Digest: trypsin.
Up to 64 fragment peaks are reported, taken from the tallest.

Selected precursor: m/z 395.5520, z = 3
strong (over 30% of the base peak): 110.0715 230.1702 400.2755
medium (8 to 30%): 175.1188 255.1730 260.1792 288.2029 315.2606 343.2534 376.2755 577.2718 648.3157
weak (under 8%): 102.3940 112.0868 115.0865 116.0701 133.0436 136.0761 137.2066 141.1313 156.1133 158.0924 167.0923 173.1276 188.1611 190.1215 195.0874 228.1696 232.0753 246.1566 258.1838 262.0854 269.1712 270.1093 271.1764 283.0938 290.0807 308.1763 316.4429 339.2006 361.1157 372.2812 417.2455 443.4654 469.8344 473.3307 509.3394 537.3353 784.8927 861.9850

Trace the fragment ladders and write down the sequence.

With a charge of 3+, the precursor at m/z 395.5520 amounts to 1183.634 Da as a neutral molecule.

For the y series, read from the C-terminus and start from water plus a proton (19.018):
y1 175.1188: +156.1010 = R
y2 288.2029: +113.0841 = L/I
y3 417.2455: +129.0426 = E
y4 577.2718: +160.0263 = C(+57.02)
y5 648.3157: +71.0439 = A
Between the last y ion and the whole peptide (MH+): 536.33 = a stretch that the mass alone does not identify

b ions read from the N-terminal end; the starting point is a proton (1.007):
b1 343.2534: +342.2461 = L/I with the terminal +229.16
b2 400.2755: +57.0221 = G
b3 537.3353: +137.0598 = H

With a calculated mass of 1183.633 Da, [+229.1629]-IGHAC[+57.0215]ELR is the matched peptide. Telling L from I takes more than these masses.

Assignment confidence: 0.99
Interpreted peaks:
110.0715 → H immonium
112.0868 → R-NH3 immonium
133.0436 → C(cam) immonium
158.0924 → y1-NH3
167.0923 → int. GH-CO
175.1188 → y1
195.0874 → int. GH
230.1702 → cleaved tag
232.0753 → int. AC[+57.0215]
262.0854 → int. C[+57.0215]E-CO
269.1712 → b3^2+
271.1764 → y2-NH3
288.2029 → y2
290.0807 → int. C[+57.0215]E
315.2606 → a1
343.2534 → b1
361.1157 → int. AC[+57.0215]E
372.2812 → a2
400.2755 → b2
417.2455 → y3
509.3394 → a3
537.3353 → b3
577.2718 → y4
648.3157 → y5